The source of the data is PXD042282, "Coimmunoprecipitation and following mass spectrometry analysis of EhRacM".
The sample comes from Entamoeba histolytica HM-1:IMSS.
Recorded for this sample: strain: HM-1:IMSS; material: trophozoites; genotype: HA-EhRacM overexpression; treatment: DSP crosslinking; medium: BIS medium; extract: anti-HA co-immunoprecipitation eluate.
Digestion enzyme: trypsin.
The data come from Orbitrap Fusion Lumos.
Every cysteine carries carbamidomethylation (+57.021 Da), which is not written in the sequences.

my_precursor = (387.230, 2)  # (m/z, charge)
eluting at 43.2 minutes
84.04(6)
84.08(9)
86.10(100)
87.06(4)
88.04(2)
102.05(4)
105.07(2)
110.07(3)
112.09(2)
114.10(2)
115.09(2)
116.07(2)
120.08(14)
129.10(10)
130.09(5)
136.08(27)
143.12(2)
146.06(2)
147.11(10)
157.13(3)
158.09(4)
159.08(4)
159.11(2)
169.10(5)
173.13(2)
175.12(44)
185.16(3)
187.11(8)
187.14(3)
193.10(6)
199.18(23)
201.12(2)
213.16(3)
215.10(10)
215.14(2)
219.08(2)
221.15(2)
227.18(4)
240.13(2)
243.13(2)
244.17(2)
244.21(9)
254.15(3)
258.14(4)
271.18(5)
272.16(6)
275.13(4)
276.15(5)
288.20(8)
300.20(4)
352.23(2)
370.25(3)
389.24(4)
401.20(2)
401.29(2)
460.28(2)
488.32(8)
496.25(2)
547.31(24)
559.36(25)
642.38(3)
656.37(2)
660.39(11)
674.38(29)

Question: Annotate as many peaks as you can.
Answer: 86.10 imm. L/I | 88.04 imm. D | 112.09 imm. R-NH3 | 158.09 y1-NH3 | 159.08 int. AS | 173.13 int. SI-CO | 175.12 y1 | 187.11 a2 | 199.18 int. IL-CO | 201.12 int. SI | 215.10 b2 | 227.18 int. IL | 254.15 int. ASI-H2O | 258.14 a3 | 271.18 y2-NH3 | 272.16 int. ASI | 288.20 y2 | 401.29 y3 | 488.32 y4 | 559.36 y5 | 656.37 y6-H2O | 674.38 y6

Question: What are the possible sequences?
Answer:
- VDASILR (secure, 99%)

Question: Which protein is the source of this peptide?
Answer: Uncharacterized protein (EHI_182980, B1N2P1), residues 48 to 54.